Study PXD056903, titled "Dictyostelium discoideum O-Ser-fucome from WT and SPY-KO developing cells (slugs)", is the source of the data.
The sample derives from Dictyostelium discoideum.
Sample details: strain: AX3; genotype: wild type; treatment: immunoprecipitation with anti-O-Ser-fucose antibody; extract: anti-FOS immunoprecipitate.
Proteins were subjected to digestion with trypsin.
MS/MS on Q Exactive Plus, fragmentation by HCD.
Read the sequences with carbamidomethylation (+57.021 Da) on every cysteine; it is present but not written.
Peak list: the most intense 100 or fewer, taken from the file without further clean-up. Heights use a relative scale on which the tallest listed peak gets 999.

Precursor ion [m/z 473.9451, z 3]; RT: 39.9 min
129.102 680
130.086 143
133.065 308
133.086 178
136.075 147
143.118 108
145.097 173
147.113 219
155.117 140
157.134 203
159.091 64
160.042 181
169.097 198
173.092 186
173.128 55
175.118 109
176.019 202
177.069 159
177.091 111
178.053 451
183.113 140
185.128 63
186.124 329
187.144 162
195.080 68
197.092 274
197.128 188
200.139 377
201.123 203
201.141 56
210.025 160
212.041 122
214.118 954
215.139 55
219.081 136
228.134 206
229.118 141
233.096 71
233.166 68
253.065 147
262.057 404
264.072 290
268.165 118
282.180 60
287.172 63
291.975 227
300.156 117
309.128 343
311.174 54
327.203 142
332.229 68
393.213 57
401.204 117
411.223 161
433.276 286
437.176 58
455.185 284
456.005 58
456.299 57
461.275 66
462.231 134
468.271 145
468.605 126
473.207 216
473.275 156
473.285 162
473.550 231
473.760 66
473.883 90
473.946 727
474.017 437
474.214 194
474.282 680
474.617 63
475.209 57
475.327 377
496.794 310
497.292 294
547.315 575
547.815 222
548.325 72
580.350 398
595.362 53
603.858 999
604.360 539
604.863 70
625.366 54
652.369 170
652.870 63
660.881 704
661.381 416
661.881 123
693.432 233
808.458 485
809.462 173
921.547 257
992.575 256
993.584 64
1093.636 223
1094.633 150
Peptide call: VNITAIDIFTGKK (near certain)
Modified residues: none | Formula: C65H110N16O19 | Precursor error: +0.1 ppm | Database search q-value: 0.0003 | Protein match: Eukaryotic translation initiation factor 5A (eif5a, P13651) | Taxon: Dictyostelium discoideum | Order taken from the database: G11-K12
Fragment ions:
147.113 → y1+ +K
332.229 → y3+ +GK
433.276 → y4+ +T
580.350 → y5+ +F
693.432 → y6+ +I
808.458 → y7+ +D
921.547 → y8+ +I
461.275 → y8++
992.575 → y9+ +A
496.794 → y9++
1093.636 → y10+ +T
547.315 → y10++
603.858 → y11++ +I
660.881 → y12++ +N
214.118 → b2+ +VN
327.203 → b3+ +I
129.102 → y1-H2O+
130.086 → y1-NH3+
652.369 → y12-NH3++
197.092 → b2-NH3+
411.223 → b4-NH3+
186.124 → a2+
468.271 → precursor-NH3+++
473.946 → precursor+++
145.097 → int TA-CO
157.134 → int AI-CO
173.092 → int TA
185.128 → int AI
187.144 → int IT-CO
197.128 → int IT-H2O
200.139 → int NI-CO
201.123 → int ID-CO
215.139 → int IT
228.134 → int NI
229.118 → int ID
287.172 → int TGK
300.156 → int AID
401.204 → int TAID
201.141 → int NI-CO iso1
468.605 → precursor-NH3+++ iso1
474.282 → precursor+++ iso1
474.617 → precursor+++ iso2
497.292 → y9++ iso1
547.815 → y10++ iso1
604.360 → y11++ iso1
604.863 → y11++ iso2
652.870 → y12-NH3++ iso1
661.381 → y12++ iso1
661.881 → y12++ iso2
809.462 → y7+ iso1
993.584 → y9+ iso1
1094.633 → y10+ iso1